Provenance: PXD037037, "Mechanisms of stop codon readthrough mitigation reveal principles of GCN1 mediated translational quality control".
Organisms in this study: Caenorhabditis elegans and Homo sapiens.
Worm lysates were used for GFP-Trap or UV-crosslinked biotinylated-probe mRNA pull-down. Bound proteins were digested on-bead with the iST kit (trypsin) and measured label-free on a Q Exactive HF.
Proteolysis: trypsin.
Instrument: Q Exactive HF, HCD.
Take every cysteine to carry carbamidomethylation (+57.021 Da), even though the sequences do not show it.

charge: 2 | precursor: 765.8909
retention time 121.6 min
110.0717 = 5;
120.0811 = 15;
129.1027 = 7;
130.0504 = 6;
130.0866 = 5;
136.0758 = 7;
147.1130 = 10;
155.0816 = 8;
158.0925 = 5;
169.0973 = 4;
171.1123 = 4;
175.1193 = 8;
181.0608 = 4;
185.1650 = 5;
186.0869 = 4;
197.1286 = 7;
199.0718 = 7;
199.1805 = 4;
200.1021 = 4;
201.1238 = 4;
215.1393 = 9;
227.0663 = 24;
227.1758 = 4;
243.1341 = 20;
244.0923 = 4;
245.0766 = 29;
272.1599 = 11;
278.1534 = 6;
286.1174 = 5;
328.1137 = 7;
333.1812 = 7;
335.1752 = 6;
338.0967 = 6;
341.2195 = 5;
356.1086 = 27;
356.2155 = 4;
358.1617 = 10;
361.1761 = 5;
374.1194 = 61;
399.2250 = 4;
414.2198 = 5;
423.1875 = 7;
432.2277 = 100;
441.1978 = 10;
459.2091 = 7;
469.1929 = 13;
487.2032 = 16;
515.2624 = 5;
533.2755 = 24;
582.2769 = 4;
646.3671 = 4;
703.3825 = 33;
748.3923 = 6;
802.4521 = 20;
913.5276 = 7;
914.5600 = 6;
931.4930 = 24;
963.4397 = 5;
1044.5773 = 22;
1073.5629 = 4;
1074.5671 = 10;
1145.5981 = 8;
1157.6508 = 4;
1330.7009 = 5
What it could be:
1. EDEIIEVGITPGMK (0.99)
Mods: none | Formula: C66H111N15O24S | Precursor error: +1.7 ppm | Intensity explained: 74% | Taxon: Caenorhabditis elegans | Neutral mass: 1529.767 Da | Residues the ladder does not order: E1-D2, G8-I9
Annotated peaks:
147.1130 y1
278.1534 y2
335.1752 y3
432.2277 y4
533.2755 y5
703.3825 y7
802.4521 y8
931.4930 y9
1044.5773 y10
1157.6508 y11
245.0766 b2
374.1194 b3
487.2032 b4
129.1027 y1-18
130.0866 y1-17
414.2198 y4-18
515.2624 y5-18
227.0663 b2-18
356.1086 b3-18
469.1929 b4-18
582.2769 b5-18
459.2091 a4
155.0816 internal-PG
171.1123 internal-GI
197.1286 internal-IT-18
199.1805 internal-II-28
215.1393 internal-IT
227.1758 internal-II
243.1341 internal-EI
272.1599 internal-GIT
356.2155 internal-EII
358.1617 internal-DEI
399.2250 internal-IEVG